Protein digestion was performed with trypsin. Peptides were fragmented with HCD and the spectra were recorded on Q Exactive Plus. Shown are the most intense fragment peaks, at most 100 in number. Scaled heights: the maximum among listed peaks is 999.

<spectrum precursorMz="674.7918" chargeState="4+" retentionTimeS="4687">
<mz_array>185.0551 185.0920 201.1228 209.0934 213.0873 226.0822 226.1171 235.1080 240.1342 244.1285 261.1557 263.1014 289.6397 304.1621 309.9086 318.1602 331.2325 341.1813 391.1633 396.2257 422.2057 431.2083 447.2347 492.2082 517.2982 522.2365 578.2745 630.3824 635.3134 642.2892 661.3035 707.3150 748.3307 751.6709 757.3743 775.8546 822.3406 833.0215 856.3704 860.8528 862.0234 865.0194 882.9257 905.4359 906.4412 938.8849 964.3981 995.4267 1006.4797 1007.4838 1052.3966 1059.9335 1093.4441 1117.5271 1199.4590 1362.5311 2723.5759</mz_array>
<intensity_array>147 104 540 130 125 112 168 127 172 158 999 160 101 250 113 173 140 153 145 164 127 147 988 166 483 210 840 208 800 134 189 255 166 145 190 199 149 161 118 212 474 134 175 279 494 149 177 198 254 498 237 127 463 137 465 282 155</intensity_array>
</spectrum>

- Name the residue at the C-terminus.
  The residue is lysine (K).

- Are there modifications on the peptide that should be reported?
  The answer is no.

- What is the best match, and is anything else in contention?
  LSYRDPEDTEKYFDDDEMWNK
Estimated probability: 99%

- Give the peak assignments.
  185.0920 (DP-CO internal), 201.1228 (b2), 213.0873 (DP internal), 244.1285 (y2-NH3), 261.1557 (y2), 289.6397 (y4^2+), 318.1602 (b5^2+), 422.2057 (b7-H2O^2+), 431.2083 (b7^2+), 447.2347 (y3), 578.2745 (y4), 635.3134 (b5), 707.3150 (y5), 822.3406 (y6), 860.8528 (y13^2+), 995.4267 (b16^2+), 1052.3966 (y8), 1059.9335 (b17^2+), 1199.4590 (y9), 1362.5311 (y10)
Looks chimeric with: FDQTPALNQTC(cam)DIGEIAK [z=3] - 263.1014 (b2), 331.2325 (y3), 391.1633 (b3), 492.2082 (b4), 517.2982 (y5), 630.3824 (y6), 905.4359 (y8), 1006.4797 (y9)